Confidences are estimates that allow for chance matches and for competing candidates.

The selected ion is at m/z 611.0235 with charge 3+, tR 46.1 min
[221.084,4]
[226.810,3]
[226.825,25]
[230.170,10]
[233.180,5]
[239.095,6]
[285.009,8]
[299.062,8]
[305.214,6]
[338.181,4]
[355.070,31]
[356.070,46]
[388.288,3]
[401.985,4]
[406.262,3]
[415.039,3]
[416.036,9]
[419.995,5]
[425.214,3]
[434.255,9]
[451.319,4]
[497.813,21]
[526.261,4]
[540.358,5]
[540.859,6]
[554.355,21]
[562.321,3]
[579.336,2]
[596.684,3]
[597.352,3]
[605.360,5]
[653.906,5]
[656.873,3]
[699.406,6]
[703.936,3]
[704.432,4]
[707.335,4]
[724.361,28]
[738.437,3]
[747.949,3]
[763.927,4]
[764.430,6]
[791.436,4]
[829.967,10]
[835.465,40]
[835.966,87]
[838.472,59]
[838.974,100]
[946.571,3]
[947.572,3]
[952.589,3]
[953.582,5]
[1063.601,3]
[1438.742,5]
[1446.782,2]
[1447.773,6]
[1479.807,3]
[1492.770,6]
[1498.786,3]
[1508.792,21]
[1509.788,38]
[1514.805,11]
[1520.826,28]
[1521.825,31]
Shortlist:
  [TMTpro]-EQK[TMTpro]LPTTSYR - 90%
Mods: a TMTpro tag on the N-terminus and a TMTpro tag on K3; Formula: C69[13C]14H137N17[15N]4O24; Explained intensity: 15%; Cleavages seen: 7 of 9; Measured neutral mass: 1830.049 Da
Assignments: 305.214 is tag ion, 338.181 is y2, 406.262 is a1, 425.214 is y3, 434.255 is b1, 497.813 is b3^2, 526.261 is y4, 554.355 is b4^2, 562.321 is b2, 699.406 is y9^2, 703.936 is b7^2, 704.432 is b7^2 M+1, 707.335 is y6-17, 724.361 is y6, 738.437 is b8-18^2

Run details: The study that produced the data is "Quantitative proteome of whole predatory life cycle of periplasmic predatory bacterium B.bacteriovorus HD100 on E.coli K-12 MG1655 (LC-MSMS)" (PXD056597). The sample material stems from Bdellovibrio bacteriovorus HD100. Conditions of this sample: strain: HD100 and K-12 MG1655; material: cell pellet; genotype: wild type; medium: Ca/HEPES buffer. The proteins underwent trypsin digestion. Instrument of acquisition: Orbitrap Fusion Lumos.